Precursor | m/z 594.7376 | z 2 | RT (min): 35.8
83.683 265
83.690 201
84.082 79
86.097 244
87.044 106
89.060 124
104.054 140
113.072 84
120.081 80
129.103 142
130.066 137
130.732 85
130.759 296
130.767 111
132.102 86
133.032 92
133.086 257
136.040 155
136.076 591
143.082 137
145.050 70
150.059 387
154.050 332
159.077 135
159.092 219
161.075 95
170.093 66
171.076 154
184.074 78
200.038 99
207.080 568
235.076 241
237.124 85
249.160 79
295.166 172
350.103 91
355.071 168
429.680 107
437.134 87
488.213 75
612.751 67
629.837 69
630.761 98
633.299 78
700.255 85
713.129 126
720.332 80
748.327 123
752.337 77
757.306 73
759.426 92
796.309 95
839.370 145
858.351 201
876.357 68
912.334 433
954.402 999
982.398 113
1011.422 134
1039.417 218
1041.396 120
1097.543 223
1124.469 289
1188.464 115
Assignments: y1+ +M at 150.059 | y2+ +G at 207.080 | y7+ at 752.337 | y8+ +S at 839.370 | y9+ +D at 954.402 | b2+ +SM(+15.99) at 235.076 | b3+ +D at 350.103 | b4+ +S at 437.134 | b8+ at 796.309 | b9+ +W at 982.398 | b10+ +G at 1039.417 | b2-CH4SO+ at 171.076 | a10+ at 1011.422 | parent+ at 1188.464 | imm K-NH3 at 84.082 | imm M at 104.054 | imm W at 159.092
Candidates, best first:
  SM(+15.99)DSKSSGWGM (99%)
Precursor error: +1.6 ppm
Cleavages seen: 6 of 10
From protein: TAR DNA-binding protein 43 (TARDBP, Q13148)

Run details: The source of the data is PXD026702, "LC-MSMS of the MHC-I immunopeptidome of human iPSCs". Derived from Homo sapiens. Sample details: strain: hiPSC22; material: cells; treatment: interferon gamma; dose: 40 ng/mL; time: 72 hours; extract: MHC class I immunoprecipitation (W6/32). Digestion enzyme: none used. Instrument of acquisition: Q Exactive HF.